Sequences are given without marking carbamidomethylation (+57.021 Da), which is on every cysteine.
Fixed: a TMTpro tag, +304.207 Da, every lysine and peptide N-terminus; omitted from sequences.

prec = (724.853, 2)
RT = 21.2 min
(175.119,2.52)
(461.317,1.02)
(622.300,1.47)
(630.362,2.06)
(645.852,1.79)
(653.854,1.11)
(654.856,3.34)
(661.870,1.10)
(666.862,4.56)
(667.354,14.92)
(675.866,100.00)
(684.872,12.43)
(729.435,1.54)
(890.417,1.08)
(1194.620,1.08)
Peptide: RQAS(+79.97)VCSTR
P(correct): 90%
Calculated monoisotopic mass: 1447.6928 Da
Share of listed intensity explained: 72%
Bond coverage: 3 of 8
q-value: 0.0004
Protein's organism: Homo sapiens
Neutral mass: 1447.691 Da
Residues the ladder does not order: Q2-S4, V5-T8
Ions assigned: 175.119 is y1, 461.317 is b1, 622.300 is y5, 675.866 is p-H3PO4++, 729.435 is b4-H3PO4, 890.417 is y8-H3PO4

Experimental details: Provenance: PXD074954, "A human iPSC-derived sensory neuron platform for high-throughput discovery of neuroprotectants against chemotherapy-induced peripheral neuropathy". The sample is from Homo sapiens. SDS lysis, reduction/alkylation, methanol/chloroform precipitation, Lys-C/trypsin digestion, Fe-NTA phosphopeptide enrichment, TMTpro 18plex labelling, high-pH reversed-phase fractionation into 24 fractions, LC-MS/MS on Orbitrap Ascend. Sample conditions: run type: fraction series; extract: Fe-NTA phosphopeptide enrichment; fraction: 21. The peptides come from proteins digested with trypsin. Instrument = Orbitrap Ascend; fragmentation = HCD.